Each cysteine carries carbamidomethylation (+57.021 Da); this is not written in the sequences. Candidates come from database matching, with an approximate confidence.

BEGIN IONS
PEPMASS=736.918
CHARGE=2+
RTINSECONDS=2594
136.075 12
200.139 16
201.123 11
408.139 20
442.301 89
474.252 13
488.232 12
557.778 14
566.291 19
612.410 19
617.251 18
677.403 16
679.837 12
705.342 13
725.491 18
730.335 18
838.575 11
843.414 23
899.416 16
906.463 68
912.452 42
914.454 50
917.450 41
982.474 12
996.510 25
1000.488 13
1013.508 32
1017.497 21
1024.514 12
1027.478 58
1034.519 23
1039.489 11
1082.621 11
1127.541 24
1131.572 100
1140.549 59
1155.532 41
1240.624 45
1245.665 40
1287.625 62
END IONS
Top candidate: QVYEDLLAVPVVK
Assignment confidence: good
Mods: none
Formula: C69H113N15O20
Monoisotopic mass: 1471.8286 Da
Intensity explained: 25%
Backbone bonds with an ion: 4 of 12
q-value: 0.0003
Precursor neutral mass: 1471.821 Da
Stretches of unproven order: Q1-D5, A8-V9, P10-K13
Peak annotations:
136.075 immonium Y
200.139 a2
408.139 int YED
442.301 y4
612.410 y6
617.251 b5-H2O
725.491 y7
730.335 b6-H2O
838.575 y8
843.414 b7-H2O
914.454 b8-H2O

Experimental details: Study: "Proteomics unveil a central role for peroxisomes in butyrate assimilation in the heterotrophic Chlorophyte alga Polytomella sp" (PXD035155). The sample was taken from Polytomella sp. SAG 198.80. The protease used was trypsin. The data come from Q Exactive HF.